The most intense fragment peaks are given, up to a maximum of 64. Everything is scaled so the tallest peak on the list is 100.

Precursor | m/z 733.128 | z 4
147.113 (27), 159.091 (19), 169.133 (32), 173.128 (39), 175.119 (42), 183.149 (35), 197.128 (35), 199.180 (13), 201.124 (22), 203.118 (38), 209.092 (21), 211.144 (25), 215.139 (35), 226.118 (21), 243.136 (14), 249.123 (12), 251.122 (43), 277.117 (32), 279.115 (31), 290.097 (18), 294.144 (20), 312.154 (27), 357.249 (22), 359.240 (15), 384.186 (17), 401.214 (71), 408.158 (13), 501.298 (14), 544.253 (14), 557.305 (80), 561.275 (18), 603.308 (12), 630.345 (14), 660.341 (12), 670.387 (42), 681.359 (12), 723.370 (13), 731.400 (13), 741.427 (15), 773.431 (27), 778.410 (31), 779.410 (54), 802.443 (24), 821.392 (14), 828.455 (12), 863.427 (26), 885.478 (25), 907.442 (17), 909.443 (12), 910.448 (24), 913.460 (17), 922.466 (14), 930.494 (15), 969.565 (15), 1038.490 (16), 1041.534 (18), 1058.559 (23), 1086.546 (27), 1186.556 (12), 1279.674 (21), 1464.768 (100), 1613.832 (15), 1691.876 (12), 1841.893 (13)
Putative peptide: SSDLWSLNKEDKSEEIVPVLVNNWK [90%]
Modifications: none | Formula: C131H205N33O43 | Share of listed intensity explained: 11% | Cleavages seen: 7 of 24 | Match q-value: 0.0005 | Measured neutral mass: 2928.483 Da
Peak assignments: [(147.113, "y1+"), (159.091, "immonium W"), (290.097, "b3+"), (544.253, "y4-NH3+"), (561.275, "y4+"), (660.341, "y5+"), (773.431, "y6+"), (885.478, "y15++"), (969.565, "y8+")]

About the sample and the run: The sample was prepared from Cricetulus griseus. Experimental condition: strain: CHO cells; material: cells; extract: membrane fraction. For digestion, trypsin was used. Spectrometer: Q Exactive HF. Fragment m/z values are singly charged equivalents where a charge could be assigned, and as recorded otherwise.